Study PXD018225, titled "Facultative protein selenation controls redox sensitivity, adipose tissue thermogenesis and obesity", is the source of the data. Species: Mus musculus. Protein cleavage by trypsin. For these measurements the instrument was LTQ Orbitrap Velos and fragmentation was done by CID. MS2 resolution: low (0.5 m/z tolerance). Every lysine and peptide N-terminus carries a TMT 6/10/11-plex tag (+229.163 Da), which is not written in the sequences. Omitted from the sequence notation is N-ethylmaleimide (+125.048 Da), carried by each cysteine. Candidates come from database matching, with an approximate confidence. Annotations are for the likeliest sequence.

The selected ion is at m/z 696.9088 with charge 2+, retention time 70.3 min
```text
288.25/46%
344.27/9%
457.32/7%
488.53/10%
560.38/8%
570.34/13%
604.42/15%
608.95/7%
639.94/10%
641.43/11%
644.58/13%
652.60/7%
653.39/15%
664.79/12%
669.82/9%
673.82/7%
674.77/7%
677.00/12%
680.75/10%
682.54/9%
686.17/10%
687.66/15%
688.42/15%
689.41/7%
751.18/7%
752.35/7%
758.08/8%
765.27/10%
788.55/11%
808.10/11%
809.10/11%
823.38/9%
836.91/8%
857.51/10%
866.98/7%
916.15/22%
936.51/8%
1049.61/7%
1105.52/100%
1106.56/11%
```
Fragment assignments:
288.25: y2
823.38: y7
936.51: y8
1049.61: y9
344.27: b1
457.32: b2
570.34: b3
641.43: b4
788.55: b5
1105.52: b8
1106.56: b8 iso1
Candidates, best first: {"NLIAFTTDLR": "secure"}
Chemical formula: C60[13C]4H106N15[15N]O18 | Share of listed intensity explained: 44% | Cleavages seen: 6 of 9 | From protein: Mediator of RNA polymerase II transcription subunit 16 (Med16, Q6PGF3) | Location: 31-40 | Residues the ladder does not order: T6-D8, L9-R10